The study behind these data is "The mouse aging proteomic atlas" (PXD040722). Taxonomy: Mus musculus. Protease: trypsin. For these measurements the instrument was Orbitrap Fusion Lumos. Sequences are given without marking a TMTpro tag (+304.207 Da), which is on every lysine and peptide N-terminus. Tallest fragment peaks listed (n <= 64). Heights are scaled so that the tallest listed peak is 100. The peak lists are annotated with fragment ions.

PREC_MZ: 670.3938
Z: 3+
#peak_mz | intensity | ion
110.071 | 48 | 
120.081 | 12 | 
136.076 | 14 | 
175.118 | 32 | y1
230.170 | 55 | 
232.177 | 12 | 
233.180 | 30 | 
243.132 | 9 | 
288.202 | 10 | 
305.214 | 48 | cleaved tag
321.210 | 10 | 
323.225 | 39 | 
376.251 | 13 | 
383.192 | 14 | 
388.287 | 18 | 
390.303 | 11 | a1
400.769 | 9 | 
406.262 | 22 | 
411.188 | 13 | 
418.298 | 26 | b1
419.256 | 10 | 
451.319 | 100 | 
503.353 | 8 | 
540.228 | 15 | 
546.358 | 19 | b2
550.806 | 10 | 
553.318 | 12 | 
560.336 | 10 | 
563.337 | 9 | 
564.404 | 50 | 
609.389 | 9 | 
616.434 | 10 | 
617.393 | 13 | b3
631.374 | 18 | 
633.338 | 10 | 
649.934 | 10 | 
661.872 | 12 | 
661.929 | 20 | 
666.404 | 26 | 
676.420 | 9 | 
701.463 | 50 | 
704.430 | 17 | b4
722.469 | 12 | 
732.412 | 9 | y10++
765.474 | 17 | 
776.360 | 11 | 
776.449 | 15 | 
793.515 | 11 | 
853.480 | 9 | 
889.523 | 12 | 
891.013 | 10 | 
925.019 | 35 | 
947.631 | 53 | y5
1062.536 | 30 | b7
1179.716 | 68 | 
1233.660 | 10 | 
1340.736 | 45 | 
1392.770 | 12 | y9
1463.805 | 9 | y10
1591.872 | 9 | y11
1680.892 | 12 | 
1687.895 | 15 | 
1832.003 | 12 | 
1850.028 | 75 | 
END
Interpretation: LQASENDLLNKR
P(correct): 98%
Chemical formula: C74[13C]14H151N21[15N]4O27; Explained intensity: 21%; Bond coverage: 6 of 11; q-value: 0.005; From protein: TBC1 domain family member 1 (Tbc1d1, Q60949); Residues whose order the peaks leave open: E5-D7, L8-K11